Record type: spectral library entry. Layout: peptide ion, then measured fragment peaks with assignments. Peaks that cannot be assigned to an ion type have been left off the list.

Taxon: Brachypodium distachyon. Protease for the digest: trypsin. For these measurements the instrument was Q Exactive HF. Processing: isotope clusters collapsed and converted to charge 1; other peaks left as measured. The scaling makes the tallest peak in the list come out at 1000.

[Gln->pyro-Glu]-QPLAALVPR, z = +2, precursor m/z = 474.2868
    157.134 (136) <int. LA-CO>
    158.092 (51) <y1-NH3>
    175.119 (295) <y1>
    181.097 (191) <a2>
    185.128 (187) <int. LA>
    209.092 (248) <b2>
    211.143 (14) <int. PL>
    255.145 (260) <y2-NH3>
    256.166 (47) <int. LAA>
    272.171 (742) <y2>
    294.181 (561) <a3>
    322.176 (227) <b3>
    354.212 (18) <y3-NH3>
    365.218 (244) <a4>
    371.240 (450) <y3>
    393.214 (601) <b4>
    436.258 (13) <a5>
    464.249 (366) <b5>
    484.324 (806) <y4>
    555.361 (1000) <y5>
    626.399 (405) <y6>
    739.481 (204) <y7>
Estimated confidence: very high